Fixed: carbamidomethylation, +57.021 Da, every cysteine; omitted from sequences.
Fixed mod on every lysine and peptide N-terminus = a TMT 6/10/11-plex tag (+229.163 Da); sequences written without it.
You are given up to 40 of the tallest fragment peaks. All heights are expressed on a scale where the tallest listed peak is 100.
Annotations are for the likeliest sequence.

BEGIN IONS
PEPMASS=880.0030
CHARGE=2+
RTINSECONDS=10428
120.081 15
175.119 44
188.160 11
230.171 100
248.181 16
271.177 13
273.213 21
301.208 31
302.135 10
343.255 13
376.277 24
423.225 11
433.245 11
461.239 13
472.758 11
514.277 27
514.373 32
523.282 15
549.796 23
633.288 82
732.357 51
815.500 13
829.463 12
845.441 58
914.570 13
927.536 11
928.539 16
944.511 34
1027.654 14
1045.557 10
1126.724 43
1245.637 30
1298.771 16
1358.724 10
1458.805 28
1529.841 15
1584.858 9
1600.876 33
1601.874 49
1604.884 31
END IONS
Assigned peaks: 230.171 cleaved tag | 633.288 b4 | 845.441 b6 | 732.357 b5 | 175.119 y1 | 1126.724 y10 | 944.511 b7 | 514.373 y4 | 301.208 b1 | 1245.637 b10 | 1458.805 y13 | 273.213 a1 | 1298.771 y12 | 1027.654 y9 | 914.570 y8 | 271.177 y2-17 | 815.500 y7 | 461.239 b2 | 433.245 a2 | 302.135 internal TAE | 1045.557 b8 | 1358.724 b11
Peptide call: ACGDVLVTAELILR
Match confidence: firm
Modified residues: only the fixed ones; Mass error: +0.1 ppm; Matched intensity: 66%; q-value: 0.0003; Protein's organism: Homo sapiens; Observed mass: 1757.991 Da; Stretches of unproven order: G3-D4, A9-E10

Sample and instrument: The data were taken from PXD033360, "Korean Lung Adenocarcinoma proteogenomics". Sample origin: Homo sapiens. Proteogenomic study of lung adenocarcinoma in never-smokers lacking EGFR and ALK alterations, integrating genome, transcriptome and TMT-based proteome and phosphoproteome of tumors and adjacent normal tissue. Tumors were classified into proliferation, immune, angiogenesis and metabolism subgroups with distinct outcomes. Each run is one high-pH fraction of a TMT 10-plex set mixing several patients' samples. Recorded for this sample: material: lung tissue; clinical group: never-smoker lung adenocarcinoma without EGFR or ALK alteration; extract: tryptic peptides, high-pH reversed-phase fraction, global proteome; fraction: 20. The digesting enzyme was trypsin. Spectra were acquired by HCD fragmentation; the instrument was Q Exactive.